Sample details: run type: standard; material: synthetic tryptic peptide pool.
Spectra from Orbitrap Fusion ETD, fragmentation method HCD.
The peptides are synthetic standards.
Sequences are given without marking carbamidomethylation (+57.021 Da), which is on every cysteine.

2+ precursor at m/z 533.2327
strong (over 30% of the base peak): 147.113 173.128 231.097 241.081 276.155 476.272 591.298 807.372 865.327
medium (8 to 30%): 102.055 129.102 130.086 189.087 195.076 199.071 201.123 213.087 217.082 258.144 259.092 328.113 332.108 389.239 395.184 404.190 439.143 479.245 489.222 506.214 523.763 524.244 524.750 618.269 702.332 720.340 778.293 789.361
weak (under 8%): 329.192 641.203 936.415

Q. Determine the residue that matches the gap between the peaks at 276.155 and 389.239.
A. Observed 113.084, residue mass 113.084, matched to leucine or isoleucine (L/I).

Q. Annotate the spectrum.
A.
| m/z | ion |
|---|---|
| 147.113 | y1 |
| 276.155 | y2 |
| 389.239 | y3 |
| 476.272 | y4 |
| 591.298 | y5 |
| 720.340 | y6 |
| 807.372 | y7 |
| 404.190 | y7++ |
| 936.415 | y8 |
| 259.092 | b2 |
| 129.102 | y1-H2O |
| 130.086 | y1-NH3 |
| 258.144 | y2-H2O |
| 702.332 | y6-H2O |
| 789.361 | y7-H2O |
| 395.184 | y7-H2O++ |
| 241.081 | b2-H2O |
| 328.113 | b3-H2O |
| 102.055 | a1 |
| 231.097 | a2 |
| 173.128 | internal SL-CO |
| 189.087 | internal ES-CO |
| 199.071 | internal ES-H2O |
| 201.123 | internal SL |
| 217.082 | internal ES |
| 332.108 | internal SED |

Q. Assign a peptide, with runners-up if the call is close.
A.
  EESEDSLEK, 0.99

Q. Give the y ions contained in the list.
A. y1, y2, y3, y4, y5, y6, y7 and y8.

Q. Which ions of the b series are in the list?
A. b2.